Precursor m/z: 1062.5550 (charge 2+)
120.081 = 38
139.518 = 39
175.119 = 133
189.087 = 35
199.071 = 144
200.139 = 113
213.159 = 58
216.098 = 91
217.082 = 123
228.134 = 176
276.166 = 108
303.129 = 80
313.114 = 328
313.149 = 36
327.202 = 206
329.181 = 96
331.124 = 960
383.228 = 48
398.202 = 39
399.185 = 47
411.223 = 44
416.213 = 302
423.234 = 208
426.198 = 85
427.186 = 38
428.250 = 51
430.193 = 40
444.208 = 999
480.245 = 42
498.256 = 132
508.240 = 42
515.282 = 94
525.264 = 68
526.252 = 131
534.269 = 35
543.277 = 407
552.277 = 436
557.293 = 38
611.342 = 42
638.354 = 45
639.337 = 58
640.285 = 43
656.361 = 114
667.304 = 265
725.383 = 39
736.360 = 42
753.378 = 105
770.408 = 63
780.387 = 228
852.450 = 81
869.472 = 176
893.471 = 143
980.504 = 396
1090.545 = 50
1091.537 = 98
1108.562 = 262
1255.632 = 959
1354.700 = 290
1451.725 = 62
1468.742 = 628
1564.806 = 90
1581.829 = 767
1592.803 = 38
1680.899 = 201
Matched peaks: 444.208 = b4, 331.124 = b3, 1255.632 = y10, 1581.829 = y13, 1468.742 = y12, 552.277 = y4, 543.277 = b5, 980.504 = y8, 313.114 = b3-H2O, 416.213 = a4, 1354.700 = y11, 667.304 = y5, 1108.562 = y9, 780.387 = y6, 423.234 = y3, 327.202 = int. NLV, 1680.899 = y14, 228.134 = int. NL, 869.472 = b8, 199.071 = b2-H2O, 893.471 = y7, 175.119 = y1, 526.252 = b5-NH3, 217.082 = b2, 656.361 = b6, 200.139 = int. NL-CO, 276.166 = y2, 753.378 = b7-NH3, 1091.537 = y9-NH3, 329.181 = int. TNL, 515.282 = a5, 216.098 = int. TN, 1564.806 = y13-NH3, 426.198 = b4-H2O, 852.450 = b8-NH3, 303.129 = a3, 525.264 = b5-H2O, 770.408 = b7, 1451.725 = y12-NH3, 213.159 = int. LV, 639.337 = b6-NH3, 428.250 = int. TNLV, 1090.545 = y9-H2O, 638.354 = b6-H2O, 120.081 = imm(F), 427.186 = b4-NH3, 189.087 = a2, 534.269 = y4-H2O
Matches:
#1 DTNLVLNVFQSLLDEFTR 99%
Monoisotopic mass: 2123.0899 Da; Cleavages seen: 16 of 17; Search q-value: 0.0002; Neutral mass: 2123.095 Da; Order taken from the database: D1-T2

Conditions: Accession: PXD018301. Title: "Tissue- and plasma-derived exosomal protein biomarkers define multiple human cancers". Species listed for the study: Homo sapiens and Mus musculus. Recorded for this sample: strain: 4T1 (breast cancer cell line); material: exosomes from cell culture supernatant; extract: sequential ultracentrifugation, tryptic digest. The protease used was trypsin. Acquired with HCD fragmentation.